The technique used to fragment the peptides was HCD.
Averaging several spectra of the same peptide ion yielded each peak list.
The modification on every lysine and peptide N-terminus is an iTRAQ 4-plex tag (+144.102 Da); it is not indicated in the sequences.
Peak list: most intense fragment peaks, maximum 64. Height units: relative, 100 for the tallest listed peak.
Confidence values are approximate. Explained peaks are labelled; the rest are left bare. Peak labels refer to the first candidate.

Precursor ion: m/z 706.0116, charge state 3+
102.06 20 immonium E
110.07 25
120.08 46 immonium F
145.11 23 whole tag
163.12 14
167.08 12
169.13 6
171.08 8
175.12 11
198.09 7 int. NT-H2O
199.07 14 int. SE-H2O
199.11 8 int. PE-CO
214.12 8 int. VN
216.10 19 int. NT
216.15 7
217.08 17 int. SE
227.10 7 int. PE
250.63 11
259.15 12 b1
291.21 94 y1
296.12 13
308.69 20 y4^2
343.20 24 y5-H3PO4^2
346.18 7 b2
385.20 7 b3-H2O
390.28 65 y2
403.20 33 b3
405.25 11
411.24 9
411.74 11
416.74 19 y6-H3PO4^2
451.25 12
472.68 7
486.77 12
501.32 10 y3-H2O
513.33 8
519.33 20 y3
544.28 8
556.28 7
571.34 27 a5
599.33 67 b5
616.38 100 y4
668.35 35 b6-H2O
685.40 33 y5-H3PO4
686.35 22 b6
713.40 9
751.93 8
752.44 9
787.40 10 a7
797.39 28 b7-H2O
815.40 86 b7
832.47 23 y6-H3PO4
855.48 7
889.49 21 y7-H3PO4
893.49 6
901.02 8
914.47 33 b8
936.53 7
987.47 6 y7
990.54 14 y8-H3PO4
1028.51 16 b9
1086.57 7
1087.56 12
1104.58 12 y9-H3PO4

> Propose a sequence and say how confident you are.
NSGPVSEVNTGFS(+79.97)PEVK (secure)